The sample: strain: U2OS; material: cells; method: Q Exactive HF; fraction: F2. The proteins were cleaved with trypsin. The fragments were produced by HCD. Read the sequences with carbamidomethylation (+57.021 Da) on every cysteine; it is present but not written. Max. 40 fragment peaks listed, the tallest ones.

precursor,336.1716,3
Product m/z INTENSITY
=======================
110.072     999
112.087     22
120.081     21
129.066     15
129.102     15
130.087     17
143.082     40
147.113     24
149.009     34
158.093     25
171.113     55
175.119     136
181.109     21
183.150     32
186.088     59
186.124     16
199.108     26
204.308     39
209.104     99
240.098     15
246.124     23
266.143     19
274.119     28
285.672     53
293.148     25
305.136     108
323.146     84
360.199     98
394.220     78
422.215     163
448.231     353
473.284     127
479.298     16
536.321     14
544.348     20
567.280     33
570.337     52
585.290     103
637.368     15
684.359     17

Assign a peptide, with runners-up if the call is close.
- HANVHSWR, probability 99%

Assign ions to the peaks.
175.119 [y1+], 448.231 [y3+], 585.290 [y4+], 293.148 [y4++], 684.359 [y5+], 209.104 [b2+], 323.146 [b3+], 422.215 [b4+], 158.093 [y1-NH3+], 567.280 [y4-H2O+], 305.136 [b3-H2O+], 181.109 [a2+], 394.220 [a4+], 186.088 [AN internal], 246.124 [SW-CO internal], 274.119 [SW internal], 110.072 [immonium H], 112.087 [immonium R-NH3]

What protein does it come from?
Zinc finger and BTB domain-containing protein 38 (ZBTB38, Q8NAP3), residues 478 to 485.

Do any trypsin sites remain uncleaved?
No missed cleavages.